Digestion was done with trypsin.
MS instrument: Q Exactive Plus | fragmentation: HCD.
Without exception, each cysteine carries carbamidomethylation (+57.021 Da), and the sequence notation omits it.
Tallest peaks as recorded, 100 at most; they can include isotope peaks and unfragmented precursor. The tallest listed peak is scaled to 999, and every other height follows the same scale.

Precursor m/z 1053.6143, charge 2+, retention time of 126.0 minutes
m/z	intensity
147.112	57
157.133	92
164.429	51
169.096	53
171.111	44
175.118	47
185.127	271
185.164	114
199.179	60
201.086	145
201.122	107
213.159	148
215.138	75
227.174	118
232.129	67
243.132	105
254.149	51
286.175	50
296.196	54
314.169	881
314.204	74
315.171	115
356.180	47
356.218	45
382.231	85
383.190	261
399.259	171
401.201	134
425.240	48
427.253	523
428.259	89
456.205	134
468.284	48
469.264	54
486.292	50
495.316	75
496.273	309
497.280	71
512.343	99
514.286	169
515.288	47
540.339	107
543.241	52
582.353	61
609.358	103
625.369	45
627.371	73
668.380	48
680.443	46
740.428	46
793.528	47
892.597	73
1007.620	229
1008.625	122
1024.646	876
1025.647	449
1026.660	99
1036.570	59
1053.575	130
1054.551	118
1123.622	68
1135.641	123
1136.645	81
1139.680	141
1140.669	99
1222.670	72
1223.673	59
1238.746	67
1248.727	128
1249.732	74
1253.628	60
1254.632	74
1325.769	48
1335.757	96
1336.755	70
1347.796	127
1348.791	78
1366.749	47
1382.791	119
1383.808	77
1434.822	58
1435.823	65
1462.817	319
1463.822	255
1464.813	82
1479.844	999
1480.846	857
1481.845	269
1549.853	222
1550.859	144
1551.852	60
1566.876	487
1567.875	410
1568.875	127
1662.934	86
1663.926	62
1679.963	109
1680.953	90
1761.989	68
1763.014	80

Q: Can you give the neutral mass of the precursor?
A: 2105.214 Da, calculated as (m/z − 1.00728) × 2.

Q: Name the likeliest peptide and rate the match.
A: IAELLSPGSVDPLTRLVLVN
ID confidence: 99%

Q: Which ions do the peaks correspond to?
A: 232.129 y2 | 1024.646 y9 | 1139.680 y10 | 1238.746 y11 | 1325.769 y12 | 1382.791 y13 | 1479.844 y14 | 740.428 y14++ | 1566.876 y15 | 1679.963 y16 | 185.127 b2 | 314.169 b3 | 427.253 b4 | 540.339 b5 | 627.371 b6 | 1549.853 b15 | 1662.934 b16 | 1761.989 b17 | 1007.620 y9-NH3 | 1462.817 y14-NH3 | 609.358 b6-H2O | 157.133 a2 | 286.175 a3 | 399.259 a4 | 512.343 a5 | 185.164 LV-CO internal | 199.179 LL-CO internal | 201.086 AE internal | 201.122 LS internal | 213.159 LV internal | 215.138 LT internal | 227.174 LL internal | 243.132 EL internal | 296.196 LLS-H2O internal | 314.204 LLS internal | 356.218 ELL internal | 425.240 VDPL internal | 456.205 PGSVD internal | 680.443 PLTRLV internal | 315.171 b3 isotope | 428.259 b4 isotope | 1008.625 y9-NH3 isotope | 1025.647 y9 isotope | 1463.822 y14-NH3 isotope | 1464.813 y14-NH3 2nd isotope | 1480.846 y14 isotope | 1481.845 y14 2nd isotope | 1550.859 b15 isotope | 1551.852 b15 2nd isotope | 1567.875 y15 isotope | 1568.875 y15 2nd isotope | 1663.926 b16 isotope | 1680.953 y16 isotope

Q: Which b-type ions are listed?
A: b2, b3, b4, b5, b6, b15, b16 and b17.

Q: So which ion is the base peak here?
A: The ion y14 accounts for m/z 1479.844: the last 14 residues (PGSVDPLTRLVLVN), charge 1+.

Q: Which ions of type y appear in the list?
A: y2, y9, y10, y11, y12, y13, y14, y15 and y16.

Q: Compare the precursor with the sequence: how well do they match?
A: We calculate m/z 1053.6121, so the error is +2.1 ppm.